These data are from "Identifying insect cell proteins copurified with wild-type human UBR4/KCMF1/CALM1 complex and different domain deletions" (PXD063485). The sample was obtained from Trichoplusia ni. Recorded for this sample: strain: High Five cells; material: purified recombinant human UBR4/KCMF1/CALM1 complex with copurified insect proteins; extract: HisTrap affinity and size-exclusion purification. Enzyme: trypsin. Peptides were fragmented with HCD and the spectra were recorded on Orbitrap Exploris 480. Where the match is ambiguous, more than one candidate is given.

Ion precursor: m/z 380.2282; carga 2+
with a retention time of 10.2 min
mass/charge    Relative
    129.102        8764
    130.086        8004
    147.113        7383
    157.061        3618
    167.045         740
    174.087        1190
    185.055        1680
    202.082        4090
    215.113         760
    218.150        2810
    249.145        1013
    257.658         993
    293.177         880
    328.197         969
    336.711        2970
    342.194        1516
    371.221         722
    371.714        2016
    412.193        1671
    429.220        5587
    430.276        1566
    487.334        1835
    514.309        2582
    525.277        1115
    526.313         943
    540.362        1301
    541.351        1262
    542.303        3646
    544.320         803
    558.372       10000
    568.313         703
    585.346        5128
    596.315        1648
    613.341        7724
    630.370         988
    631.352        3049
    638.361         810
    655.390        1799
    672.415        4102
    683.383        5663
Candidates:
  SNARIAK | confident
Formula: C31H58N12O10 | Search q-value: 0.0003 | Cleavage: one end was not made by the enzyme
Annotated peaks:
147.113 y1
218.150 y2
487.334 y4
558.372 y5
672.415 y6
336.711 y6++
202.082 b2
429.220 b4
215.113 b4++
542.303 b5
613.341 b6
129.102 y1-H2O
130.086 y1-NH3
655.390 y6-NH3
328.197 y6-NH3++
185.055 b2-NH3
412.193 b4-NH3
525.277 b5-NH3
596.315 b6-NH3
174.087 a2
514.309 a5
585.346 a6
371.221 p-H2O++
371.714 p-NH3++